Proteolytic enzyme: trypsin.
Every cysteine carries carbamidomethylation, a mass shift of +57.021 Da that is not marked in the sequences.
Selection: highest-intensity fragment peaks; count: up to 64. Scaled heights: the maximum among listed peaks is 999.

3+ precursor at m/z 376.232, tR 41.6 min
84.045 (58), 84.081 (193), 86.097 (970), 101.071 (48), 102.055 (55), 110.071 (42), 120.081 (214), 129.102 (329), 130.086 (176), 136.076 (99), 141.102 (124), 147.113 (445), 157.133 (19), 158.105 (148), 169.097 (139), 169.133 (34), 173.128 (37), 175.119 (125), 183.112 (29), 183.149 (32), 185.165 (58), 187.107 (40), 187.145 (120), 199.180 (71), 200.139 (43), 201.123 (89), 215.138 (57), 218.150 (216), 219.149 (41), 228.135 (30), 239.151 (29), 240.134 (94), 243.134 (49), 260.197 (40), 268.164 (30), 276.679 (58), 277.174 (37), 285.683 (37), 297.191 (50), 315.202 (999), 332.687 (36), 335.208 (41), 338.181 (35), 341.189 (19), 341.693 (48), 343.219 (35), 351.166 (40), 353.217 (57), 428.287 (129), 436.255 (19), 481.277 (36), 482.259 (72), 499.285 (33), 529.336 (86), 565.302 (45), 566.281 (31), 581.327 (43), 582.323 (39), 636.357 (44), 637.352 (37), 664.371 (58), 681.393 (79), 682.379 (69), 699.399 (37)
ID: QKIEVTIPAK (prob. 99%)
Modifications: none
Monoisotopic mass: 1125.6758 Da
Share of listed intensity explained: 80%
Bonds covered: 6 of 9
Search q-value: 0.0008
Stretches of unproven order: Q1-E4
Labelled peaks: 147.113 [y1]; 218.150 [y2]; 315.202 [y3]; 158.105 [y3^2]; 428.287 [y4]; 529.336 [y5]; 499.285 [b4]; 699.399 [b6]; 129.102 [y1-H2O]; 130.086 [y1-NH3]; 200.139 [y2-H2O]; 201.123 [y2-NH3]; 297.191 [y3-H2O]; 239.151 [b2-H2O]; 240.134 [b2-NH3]; 120.081 [b2-H2O^2]; 353.217 [b3-NH3]; 481.277 [b4-H2O]; 482.259 [b4-NH3]; 581.327 [b5-NH3]; 681.393 [b6-H2O]; 682.379 [b6-NH3]; 341.693 [b6-NH3^2]; 101.071 [a1]; 141.102 [PA-CO internal]; 169.097 [PA internal]; 187.145 [TI-CO internal]; 215.138 [TI internal]; 243.134 [IE internal]; 84.045 [immonium E-H2O]; 84.081 [immonium K-NH3]; 86.097 [immonium L/I]; 102.055 [immonium E]